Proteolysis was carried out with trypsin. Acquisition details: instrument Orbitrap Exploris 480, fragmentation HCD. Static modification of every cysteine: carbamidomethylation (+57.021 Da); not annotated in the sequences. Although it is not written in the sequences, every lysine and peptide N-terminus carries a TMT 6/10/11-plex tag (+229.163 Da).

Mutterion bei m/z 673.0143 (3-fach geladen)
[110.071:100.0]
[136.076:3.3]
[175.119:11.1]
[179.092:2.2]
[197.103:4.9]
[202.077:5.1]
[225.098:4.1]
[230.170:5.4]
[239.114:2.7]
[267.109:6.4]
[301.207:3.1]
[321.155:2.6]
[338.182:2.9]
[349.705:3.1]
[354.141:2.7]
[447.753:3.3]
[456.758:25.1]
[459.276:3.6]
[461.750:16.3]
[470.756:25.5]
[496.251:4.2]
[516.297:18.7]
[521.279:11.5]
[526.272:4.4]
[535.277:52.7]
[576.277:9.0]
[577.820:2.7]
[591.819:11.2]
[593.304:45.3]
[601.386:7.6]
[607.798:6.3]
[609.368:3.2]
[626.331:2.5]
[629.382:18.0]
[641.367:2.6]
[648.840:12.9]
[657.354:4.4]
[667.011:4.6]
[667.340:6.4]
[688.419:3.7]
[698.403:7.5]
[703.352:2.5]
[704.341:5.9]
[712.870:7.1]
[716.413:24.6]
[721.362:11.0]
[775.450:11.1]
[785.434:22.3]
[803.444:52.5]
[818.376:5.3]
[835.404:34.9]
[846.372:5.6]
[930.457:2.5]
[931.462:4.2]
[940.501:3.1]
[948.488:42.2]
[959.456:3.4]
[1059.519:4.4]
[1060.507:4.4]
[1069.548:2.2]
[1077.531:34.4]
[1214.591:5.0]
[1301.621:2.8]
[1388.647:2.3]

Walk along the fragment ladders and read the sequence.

The precursor has m/z 673.0143 and charge 3+, which gives a neutral mass of 2016.021 Da.

Reading the y ions from the C-terminus, with water plus a proton (19.018) as the start:
y1 175.119: +156.101 = R
y2 338.182: +163.063 = Y
y4 496.251: +158.069 = a gap, perhaps A + S, or G + T
y5 593.304: +97.053 = P
y6 721.362: +128.058 = Q
y7 835.404: +114.042 = N
y8 948.488: +113.084 = L/I
y9 1077.531: +129.043 = E
y10 1214.591: +137.060 = H
y11 1301.621: +87.030 = S
y12 1388.647: +87.026 = S
Spacing between the final y ion and MH+: 628.38 = residues left unassigned

b series | from N-terminus | start H+ (1.007):
b1 301.207: +300.200 = A with the terminal +229.16
b3 459.276: +158.069 = a gap, perhaps A + S, or G + T
b4 516.297: +57.021 = G
b5 629.382: +113.085 = L/I
b6 716.413: +87.031 = S
b7 803.444: +87.031 = S
b8 940.501: +137.057 = H
b9 1069.548: +129.047 = E

Combined: A(158.069 Da)GLSSHELNQP(158.069 Da)YR. These steps give only the mass of each gap. L is written for L/I.

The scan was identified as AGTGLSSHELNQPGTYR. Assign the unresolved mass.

- GT: calculated 158.069, observed 158.069
- GT: calculated 158.069, observed 158.069
The peptide's calculated mass is 2016.023 Da.

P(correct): 99%
Matched peaks:
immonium H: 110.071
b9²⁺: 535.277
b7: 803.444
y5: 593.304
y8: 948.488
y7: 835.404
y9: 1077.531
b8²⁺: 470.756
b6: 716.413
b7-H2O: 785.434
b4: 516.297
b5: 629.382
b8-H2O²⁺: 461.750
b11²⁺: 648.840
b10²⁺: 591.819
y1: 175.119
a7: 775.450
y6: 721.362
y5-NH3: 576.277
a5: 601.386
b6-H2O: 698.403
b12²⁺: 712.870
p-NH3³⁺: 667.340
HE internal: 267.109
y10²⁺: 607.798
y6-NH3: 704.341
cleaved tag: 230.170
y7-NH3: 818.376
y10: 1214.591
SH-CO internal: 197.103
p-H2O³⁺: 667.011
y9-NH3: 1060.507
b9-H2O²⁺: 526.272
y9-H2O: 1059.519
y4: 496.251
y8-NH3: 931.462
SH internal: 225.098
a6: 688.419
b3: 459.276
immonium Y: 136.076
b8: 940.501
b1: 301.207
y2: 338.182
y11: 1301.621
SHE internal: 354.141
HE-CO internal: 239.114
y2-NH3: 321.155
y6-H2O: 703.352
y12: 1388.647
b9: 1069.548